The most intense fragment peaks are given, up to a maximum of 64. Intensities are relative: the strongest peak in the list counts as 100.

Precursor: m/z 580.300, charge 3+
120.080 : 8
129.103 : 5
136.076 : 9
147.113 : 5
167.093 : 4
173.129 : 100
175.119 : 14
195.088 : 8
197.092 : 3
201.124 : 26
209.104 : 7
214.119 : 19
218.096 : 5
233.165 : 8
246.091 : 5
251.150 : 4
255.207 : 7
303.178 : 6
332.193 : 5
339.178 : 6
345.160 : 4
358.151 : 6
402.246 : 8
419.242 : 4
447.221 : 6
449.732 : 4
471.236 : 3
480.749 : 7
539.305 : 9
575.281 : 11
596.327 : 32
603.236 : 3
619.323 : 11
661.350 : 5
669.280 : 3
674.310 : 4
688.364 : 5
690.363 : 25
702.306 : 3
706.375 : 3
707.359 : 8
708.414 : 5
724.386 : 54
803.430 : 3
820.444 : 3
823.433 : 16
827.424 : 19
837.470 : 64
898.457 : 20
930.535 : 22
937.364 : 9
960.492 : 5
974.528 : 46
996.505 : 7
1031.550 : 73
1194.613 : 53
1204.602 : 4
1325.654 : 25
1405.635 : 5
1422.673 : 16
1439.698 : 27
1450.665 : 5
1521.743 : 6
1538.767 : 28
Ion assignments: 175.119 y1; 303.178 y2; 402.246 y3; 539.305 y4; 596.327 y5; 724.386 y6; 837.470 y7; 419.242 y7²⁺; 974.528 y8; 1031.550 y9; 1194.613 y10; 1325.654 y11; 1439.698 y12; 1538.767 y13; 201.124 b2; 707.359 y6-NH3; 820.444 y7-NH3; 1422.673 y12-NH3; 1521.743 y13-NH3; 173.129 a2; 167.093 int GH-CO; 195.088 int GH; 214.119 int VN; 218.096 int NM-CO; 246.091 int NM; 251.150 int HL; 345.160 int VNM; 358.151 int YGH; 471.236 int YGHL; 136.076 imm Y
Interpretation: SIVNMYGHLQGHVQR (near certain)
Chemical formula: C75H119N25O21S
Calculated monoisotopic mass: 1737.8733 Da
Share of listed intensity explained: 72%
Cleavages seen: 13 of 14
Precursor neutral mass: 1737.878 Da

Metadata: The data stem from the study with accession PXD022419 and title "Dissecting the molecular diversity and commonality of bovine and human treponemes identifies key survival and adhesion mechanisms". Experimental condition: organism: Treponema phagedenis; material: cell pellet. Digestion: trypsin. MS used: Q Exactive.